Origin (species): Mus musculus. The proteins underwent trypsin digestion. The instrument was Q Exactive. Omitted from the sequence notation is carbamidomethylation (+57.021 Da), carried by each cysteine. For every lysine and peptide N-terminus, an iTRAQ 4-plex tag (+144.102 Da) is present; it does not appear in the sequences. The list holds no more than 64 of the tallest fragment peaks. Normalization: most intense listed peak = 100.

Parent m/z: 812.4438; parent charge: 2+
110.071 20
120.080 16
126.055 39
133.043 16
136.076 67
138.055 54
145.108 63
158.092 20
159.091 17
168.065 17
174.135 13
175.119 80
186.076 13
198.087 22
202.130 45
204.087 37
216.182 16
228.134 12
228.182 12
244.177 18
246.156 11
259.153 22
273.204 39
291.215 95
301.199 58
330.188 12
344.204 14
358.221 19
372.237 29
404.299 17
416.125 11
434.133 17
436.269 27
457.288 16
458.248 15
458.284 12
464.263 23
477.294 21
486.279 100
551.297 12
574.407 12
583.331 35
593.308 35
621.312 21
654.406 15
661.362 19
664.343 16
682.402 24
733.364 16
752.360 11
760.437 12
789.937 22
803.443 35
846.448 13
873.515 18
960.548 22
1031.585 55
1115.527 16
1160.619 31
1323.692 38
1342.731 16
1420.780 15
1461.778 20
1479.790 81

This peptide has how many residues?
It contains 15 residues.

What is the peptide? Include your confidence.
GVYEASLVAASTGVR
Estimated probability: 0.99

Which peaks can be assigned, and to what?
immonium Y at 136.076, cleaved tag at 145.108, y1-NH3+ at 158.092, a1+ at 174.135, y1+ at 175.119, b1+ at 202.130, a2+ at 273.204, b2+ at 301.199, a3+ at 436.269, b3+ at 464.263, b4+ at 593.308, y7+ at 661.362, b5+ at 664.343, b6-H2O+ at 733.364, y8+ at 760.437, precursor-H2O++ at 803.443, b7-H2O+ at 846.448, y9+ at 873.515, y10+ at 960.548, y11+ at 1031.585, y12+ at 1160.619, y13+ at 1323.692

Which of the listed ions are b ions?
b1, b2, b3, b4 and b5.

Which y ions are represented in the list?
y1, y7, y8, y9, y10, y11, y12 and y13.